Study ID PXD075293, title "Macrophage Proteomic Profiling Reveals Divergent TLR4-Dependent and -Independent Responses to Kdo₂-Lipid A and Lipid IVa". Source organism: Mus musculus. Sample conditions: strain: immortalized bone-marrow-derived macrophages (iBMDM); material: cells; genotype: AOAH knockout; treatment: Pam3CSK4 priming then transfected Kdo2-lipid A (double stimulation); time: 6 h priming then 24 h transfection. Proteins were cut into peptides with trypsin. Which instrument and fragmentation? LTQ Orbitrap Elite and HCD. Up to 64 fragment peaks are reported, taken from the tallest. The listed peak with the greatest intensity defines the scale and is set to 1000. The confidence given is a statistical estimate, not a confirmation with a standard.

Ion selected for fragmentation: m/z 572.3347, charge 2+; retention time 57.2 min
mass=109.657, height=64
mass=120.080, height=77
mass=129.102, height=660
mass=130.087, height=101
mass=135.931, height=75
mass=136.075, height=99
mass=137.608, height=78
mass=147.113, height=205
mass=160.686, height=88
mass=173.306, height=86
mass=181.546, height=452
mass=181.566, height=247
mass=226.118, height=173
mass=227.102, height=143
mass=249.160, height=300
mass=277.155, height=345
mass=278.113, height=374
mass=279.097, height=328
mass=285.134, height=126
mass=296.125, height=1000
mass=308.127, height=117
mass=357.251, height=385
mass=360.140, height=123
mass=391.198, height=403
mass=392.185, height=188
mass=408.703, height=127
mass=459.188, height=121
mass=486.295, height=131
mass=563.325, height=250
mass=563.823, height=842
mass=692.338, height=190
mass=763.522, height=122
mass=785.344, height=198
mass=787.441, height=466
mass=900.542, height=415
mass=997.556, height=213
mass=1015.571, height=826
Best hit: KDISTLEPLK
Confidence: likely
Lower-ranked matches: KDLSTIEPLK (long shot)
Precursor neutral mass: 1142.655 Da
Peak annotations (first sequence): 563.823 -> p-17^2 | 1015.571 -> y9 | 129.102 -> y1-18 | 900.542 -> y8 | 357.251 -> y3 | 563.325 -> p-18^2 | 997.556 -> b9 | 147.113 -> y1 | 226.118 -> b2-18 | 227.102 -> b2-17 | 486.295 -> y4 | 130.087 -> y1-17